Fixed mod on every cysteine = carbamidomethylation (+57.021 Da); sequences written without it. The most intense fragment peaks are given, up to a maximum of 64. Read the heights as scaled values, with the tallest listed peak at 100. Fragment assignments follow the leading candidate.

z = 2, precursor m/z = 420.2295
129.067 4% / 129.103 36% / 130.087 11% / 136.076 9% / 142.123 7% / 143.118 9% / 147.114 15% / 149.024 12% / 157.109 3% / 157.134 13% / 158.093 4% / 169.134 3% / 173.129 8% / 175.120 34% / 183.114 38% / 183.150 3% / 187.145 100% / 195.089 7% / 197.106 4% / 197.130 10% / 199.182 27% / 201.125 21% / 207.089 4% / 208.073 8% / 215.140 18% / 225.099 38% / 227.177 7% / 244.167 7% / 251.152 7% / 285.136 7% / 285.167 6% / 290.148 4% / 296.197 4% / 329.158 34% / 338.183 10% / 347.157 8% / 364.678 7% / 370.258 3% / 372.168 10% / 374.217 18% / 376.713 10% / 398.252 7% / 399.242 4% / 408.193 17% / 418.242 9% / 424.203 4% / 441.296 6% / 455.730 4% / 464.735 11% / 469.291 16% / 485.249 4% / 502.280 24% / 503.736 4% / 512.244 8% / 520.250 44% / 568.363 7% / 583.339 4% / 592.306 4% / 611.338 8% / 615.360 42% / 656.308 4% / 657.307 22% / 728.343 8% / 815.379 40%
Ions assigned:
m/z 175.120: y1
m/z 374.217: y3
m/z 502.280: y4
m/z 615.360: y5
m/z 376.713: y6++
m/z 225.099: b2
m/z 338.183: b3
m/z 157.109: y1-H2O
m/z 158.093: y1-NH3
m/z 285.167: y2-H2O
m/z 485.249: y4-NH3
m/z 207.089: b2-H2O
m/z 520.250: b5-NH3
m/z 197.106: a2
Top candidate: SHLQAQR
Certainty: very strong
Modified residues: none
Calculated monoisotopic mass: 838.4409 Da
From protein: Filensin (BFSP1, Q12934)
Protein positions: 233-239
Stretches of unproven order: A5-Q6

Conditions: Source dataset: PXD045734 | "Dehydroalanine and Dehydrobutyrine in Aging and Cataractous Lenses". The sample originates from Homo sapiens. Sample conditions: material: lens fiber cells; extract: urea-insoluble fraction; lens region: outer nucleus. The protease here was trypsin. Note that the data were acquired on Q Exactive with HCD fragmentation.